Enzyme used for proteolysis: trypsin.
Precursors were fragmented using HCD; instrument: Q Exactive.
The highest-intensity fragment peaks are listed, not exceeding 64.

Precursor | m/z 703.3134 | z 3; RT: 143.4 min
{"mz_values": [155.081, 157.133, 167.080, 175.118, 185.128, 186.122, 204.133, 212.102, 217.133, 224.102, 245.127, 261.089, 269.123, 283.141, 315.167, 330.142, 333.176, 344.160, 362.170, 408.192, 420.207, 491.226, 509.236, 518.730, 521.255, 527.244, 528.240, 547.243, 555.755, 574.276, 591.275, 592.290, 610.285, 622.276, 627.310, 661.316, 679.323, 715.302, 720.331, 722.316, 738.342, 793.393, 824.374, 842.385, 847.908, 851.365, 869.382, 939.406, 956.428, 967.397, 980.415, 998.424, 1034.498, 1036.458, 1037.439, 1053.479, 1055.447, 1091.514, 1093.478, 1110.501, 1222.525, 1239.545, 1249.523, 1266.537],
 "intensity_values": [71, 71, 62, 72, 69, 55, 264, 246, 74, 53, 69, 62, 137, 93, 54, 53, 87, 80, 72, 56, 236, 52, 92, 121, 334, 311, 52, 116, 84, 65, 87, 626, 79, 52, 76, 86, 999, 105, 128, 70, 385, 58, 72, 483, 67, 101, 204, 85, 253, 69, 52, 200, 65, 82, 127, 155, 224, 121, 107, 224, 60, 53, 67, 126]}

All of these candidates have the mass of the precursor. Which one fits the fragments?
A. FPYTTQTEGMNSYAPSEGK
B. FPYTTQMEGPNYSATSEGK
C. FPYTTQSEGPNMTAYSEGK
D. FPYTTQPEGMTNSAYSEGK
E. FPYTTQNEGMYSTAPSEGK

B: FPYTTQMEGPNYSATSEGK.

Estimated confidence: fairly high
Assigned peaks: {"int(GP)": 155.081, "y2-H2O": 186.122, "y2": 204.133, "int(PN)": 212.102, "a2": 217.133, "b2": 245.127, "int(ME)": 261.089, "int(GPN)": 269.123, "y3-H2O": 315.167, "y3": 333.176, "int(PYT-H2O)": 344.160, "int(PYT)": 362.170, "b3": 408.192, "y4": 420.207, "b4-H2O": 491.226, "b4": 509.236, "y10-NH3(2+)": 518.730, "y5": 521.255, "y10(2+)": 527.244, "y11-NH3(2+)": 547.243, "y11(2+)": 555.755, "y6-H2O": 574.276, "int(PYTTQ)": 591.275, "y6": 592.290, "b5": 610.285, "y7-H2O": 661.316, "y7": 679.323, "b6-H2O": 720.331, "int(PYTTQM)": 722.316, "b6": 738.342, "y8-H2O": 824.374, "y8": 842.385, "b7-H2O": 851.365, "b7": 869.382, "y9-NH3": 939.406, "y9": 956.428, "b8-H2O": 980.415, "b8": 998.424, "y10-NH3": 1036.458, "b9-H2O": 1037.439, "y10": 1053.479, "b9": 1055.447, "y11-NH3": 1093.478, "y11": 1110.501, "y12-NH3": 1222.525, "y12": 1239.545, "b11-NH3": 1249.523, "b11": 1266.537}